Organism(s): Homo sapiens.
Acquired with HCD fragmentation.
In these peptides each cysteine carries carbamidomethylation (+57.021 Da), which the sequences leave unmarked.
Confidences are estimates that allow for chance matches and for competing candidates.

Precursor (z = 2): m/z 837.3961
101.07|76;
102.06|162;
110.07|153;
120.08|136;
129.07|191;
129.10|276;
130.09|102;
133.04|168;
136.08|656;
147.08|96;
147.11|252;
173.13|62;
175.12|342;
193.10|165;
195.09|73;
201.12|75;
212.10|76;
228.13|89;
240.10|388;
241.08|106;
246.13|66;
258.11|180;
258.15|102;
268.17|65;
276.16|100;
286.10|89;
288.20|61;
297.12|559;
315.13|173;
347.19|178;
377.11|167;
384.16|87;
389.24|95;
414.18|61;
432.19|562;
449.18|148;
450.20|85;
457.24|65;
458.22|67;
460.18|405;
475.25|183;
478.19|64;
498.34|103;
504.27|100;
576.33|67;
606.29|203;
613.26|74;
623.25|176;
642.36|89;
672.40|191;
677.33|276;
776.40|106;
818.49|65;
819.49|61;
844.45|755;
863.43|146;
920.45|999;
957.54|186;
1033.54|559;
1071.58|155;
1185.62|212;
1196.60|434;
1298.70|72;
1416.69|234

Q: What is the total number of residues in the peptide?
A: Residues: 15.

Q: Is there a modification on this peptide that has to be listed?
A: No, none to report.

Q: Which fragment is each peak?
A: {"101.07": "Imm-Q", "102.06": "a1", "129.10": "y1-H2O", "130.09": "y1-NH3", "136.08": "Imm-Y", "147.11": "y1", "240.10": "b2-H2O", "241.08": "b2-NH3", "258.11": "b2", "258.15": "y2-H2O", "276.16": "y2", "297.12": "b3-H2O", "315.13": "b3", "347.19": "y3", "384.16": "GYY internal", "450.20": "a4", "457.24": "y4-H2O", "458.22": "y4-NH3", "460.18": "b4-H2O", "475.25": "y4", "478.19": "b4", "606.29": "y5", "623.25": "b5-H2O", "677.33": "y6", "776.40": "y7", "863.43": "y8", "920.45": "y9", "1033.54": "y10", "1196.60": "y11", "1416.69": "y13"}

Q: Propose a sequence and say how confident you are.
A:
1. EQGYYLGSVAMQAEK | firm, 99%

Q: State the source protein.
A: Dipeptidyl peptidase 8 (DPP8, Q6V1X1), residues 803 to 817.